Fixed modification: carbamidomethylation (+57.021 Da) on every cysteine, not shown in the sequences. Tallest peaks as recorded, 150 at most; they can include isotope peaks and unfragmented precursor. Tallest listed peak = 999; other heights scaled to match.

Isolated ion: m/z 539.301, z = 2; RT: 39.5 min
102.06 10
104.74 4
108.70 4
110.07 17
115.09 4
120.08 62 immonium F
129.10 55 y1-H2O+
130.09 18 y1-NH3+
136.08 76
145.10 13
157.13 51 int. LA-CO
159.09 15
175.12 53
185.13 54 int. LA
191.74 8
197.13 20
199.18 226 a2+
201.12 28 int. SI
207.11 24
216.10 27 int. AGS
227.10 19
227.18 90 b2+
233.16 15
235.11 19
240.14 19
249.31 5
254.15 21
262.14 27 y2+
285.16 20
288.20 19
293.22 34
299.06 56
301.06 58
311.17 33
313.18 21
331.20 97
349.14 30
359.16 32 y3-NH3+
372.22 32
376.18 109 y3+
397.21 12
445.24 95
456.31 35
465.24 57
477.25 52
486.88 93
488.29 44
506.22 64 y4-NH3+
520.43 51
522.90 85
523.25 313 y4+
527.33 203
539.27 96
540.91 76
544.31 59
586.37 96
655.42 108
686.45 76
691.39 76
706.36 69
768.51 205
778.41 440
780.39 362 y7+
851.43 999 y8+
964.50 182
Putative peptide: LLAGSIFNDK (confident)
Modifications: none
Chemical formula: C49H80N12O15
Calculated monoisotopic mass: 1076.5866 Da
Share of listed intensity explained: 46%
Cleavages seen: 5 of 9
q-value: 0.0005
From protein: cGMP-dependent protein kinase (CPKG1, Q695H0)
Species: Chlamydomonas reinhardtii

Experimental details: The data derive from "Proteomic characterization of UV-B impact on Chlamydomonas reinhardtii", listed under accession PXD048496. The biological source of the sample is Chlamydomonas reinhardtii. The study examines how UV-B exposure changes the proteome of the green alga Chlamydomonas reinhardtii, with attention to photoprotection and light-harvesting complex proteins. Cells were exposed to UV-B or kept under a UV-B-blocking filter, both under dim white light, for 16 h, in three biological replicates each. Experimental condition: material: cells, membrane-enriched pellet; treatment: UV-B; time: 16 h; medium: High Salt Medium. Digestion: trypsin. The data come from Q Exactive HF.